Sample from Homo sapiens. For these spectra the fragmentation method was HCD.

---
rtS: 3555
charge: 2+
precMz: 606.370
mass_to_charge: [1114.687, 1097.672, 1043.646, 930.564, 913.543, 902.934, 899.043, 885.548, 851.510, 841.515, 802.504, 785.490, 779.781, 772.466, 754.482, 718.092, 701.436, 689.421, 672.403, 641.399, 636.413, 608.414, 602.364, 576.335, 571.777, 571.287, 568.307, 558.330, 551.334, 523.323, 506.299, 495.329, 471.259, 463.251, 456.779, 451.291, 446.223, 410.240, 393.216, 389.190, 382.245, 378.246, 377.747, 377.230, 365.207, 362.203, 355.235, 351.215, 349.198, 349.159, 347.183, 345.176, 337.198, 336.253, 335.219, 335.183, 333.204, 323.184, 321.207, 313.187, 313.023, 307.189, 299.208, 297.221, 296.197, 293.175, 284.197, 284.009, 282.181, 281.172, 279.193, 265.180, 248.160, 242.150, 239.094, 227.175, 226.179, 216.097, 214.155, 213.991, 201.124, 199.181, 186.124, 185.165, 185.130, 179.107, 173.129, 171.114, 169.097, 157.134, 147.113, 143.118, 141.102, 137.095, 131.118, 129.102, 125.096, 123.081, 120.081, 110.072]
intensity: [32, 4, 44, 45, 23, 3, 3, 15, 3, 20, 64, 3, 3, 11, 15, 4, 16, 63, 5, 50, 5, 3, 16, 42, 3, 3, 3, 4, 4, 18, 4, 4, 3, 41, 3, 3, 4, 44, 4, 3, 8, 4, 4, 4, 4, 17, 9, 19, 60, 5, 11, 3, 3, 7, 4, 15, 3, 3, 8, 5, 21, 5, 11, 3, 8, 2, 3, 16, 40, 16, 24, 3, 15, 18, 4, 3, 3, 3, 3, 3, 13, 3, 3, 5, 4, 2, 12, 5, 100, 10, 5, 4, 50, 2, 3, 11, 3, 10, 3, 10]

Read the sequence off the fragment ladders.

A neutral mass of 1210.725 Da follows from the precursor at m/z 606.370 with charge 2+.

y series read C-terminus first; origin at water plus a proton (19.018):
y1 147.113: +128.095 = K
y2 248.160: +101.047 = T
y3 362.203: +114.043 = N
y4 463.251: +101.048 = T
y5 576.335: +113.084 = L/I
y6 689.421: +113.086 = L/I
y7 802.504: +113.083 = L/I
y8 930.564: +128.060 = Q
y9 1043.646: +113.082 = L/I
y10 1114.687: +71.041 = A
The last y ion falls 97.05 short of MH+, which corresponds to P

b series, read from the N-terminus, beginning at a proton (1.007):
b2 169.097: +168.090 = a gap (could be A + P, in either order)
b3 282.181: +113.084 = L/I
b4 410.240: +128.059 = Q
b5 523.323: +113.083 = L/I
b6 636.413: +113.090 = L/I

Matched peptide: PALQILLTNTK. Calculated mass: 1210.729 Da. The mass differences alone cannot distinguish L from I.

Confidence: almost certain, 99%
Peaks accounted for:
mz,ion
129.10,y1-18
141.10,a2
147.11,y1
157.13,AL-28 internal
169.10,b2
185.13,AL internal
199.18,IL-28 internal
214.16,LQ-28 internal
216.10,TN internal
227.18,IL internal
242.15,LQ internal
248.16,y2
282.18,b3
313.19,ALQ internal
345.18,y3-17
355.24,LQI internal
362.20,y3
382.25,a4
393.22,b4-17
410.24,b4
446.22,y4-17
456.78,y8-18^2
463.25,y4
495.33,a5
506.30,b5-17
523.32,b5
558.33,y5-18
576.34,y5
608.41,a6
636.41,b6
689.42,y6
802.50,y7
913.54,y8-17
930.56,y8
1043.65,y9
1114.69,y10